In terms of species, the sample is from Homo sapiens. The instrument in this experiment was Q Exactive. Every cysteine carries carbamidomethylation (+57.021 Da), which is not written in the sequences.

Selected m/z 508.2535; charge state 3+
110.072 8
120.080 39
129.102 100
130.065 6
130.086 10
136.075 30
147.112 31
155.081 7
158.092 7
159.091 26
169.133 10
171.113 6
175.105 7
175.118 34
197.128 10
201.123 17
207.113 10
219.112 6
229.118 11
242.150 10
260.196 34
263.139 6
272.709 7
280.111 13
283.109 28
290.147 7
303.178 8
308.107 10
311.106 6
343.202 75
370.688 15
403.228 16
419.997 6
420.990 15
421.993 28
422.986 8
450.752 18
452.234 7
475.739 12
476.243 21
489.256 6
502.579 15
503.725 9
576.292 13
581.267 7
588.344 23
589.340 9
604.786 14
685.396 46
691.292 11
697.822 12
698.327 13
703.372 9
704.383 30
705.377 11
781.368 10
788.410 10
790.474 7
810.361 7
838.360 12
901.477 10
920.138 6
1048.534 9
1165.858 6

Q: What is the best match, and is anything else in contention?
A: KWCFSEPGKLDR, 99%

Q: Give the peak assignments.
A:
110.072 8 ?
120.080 39 imm(F)
129.102 100 ?
130.065 6 ?
130.086 10 ?
136.075 30 ?
147.112 31 ?
155.081 7 ?
158.092 7 b2++
159.091 26 imm(W)
169.133 10 ?
171.113 6 ?
175.105 7 ?
175.118 34 y1
197.128 10 ?
201.123 17 ?
207.113 10 ?
219.112 6 ?
229.118 11 ?
242.150 10 ?
260.196 34 ?
263.139 6 ?
272.709 7 ?
280.111 13 ?
283.109 28 ?
290.147 7 y2
303.178 8 ?
308.107 10 ?
311.106 6 ?
343.202 75 y6++
370.688 15 ?
403.228 16 y3
419.997 6 ?
420.990 15 ?
421.993 28 ?
422.986 8 ?
450.752 18 ?
452.234 7 ?
475.739 12 ?
476.243 21 ?
489.256 6 ?
502.579 15 parent-NH3+++
503.725 9 ?
576.292 13 ?
581.267 7 ?
588.344 23 y5
589.340 9 y5 13C
604.786 14 y10++
685.396 46 y6
691.292 11 b5-H2O
697.822 12 y11++
698.327 13 y11++ 13C
703.372 9 ?
704.383 30 ?
705.377 11 ?
781.368 10 ?
788.410 10 ?
790.474 7 ?
810.361 7 a6
838.360 12 b6
901.477 10 y8
920.138 6 ?
1048.534 9 y9
1165.858 6 ?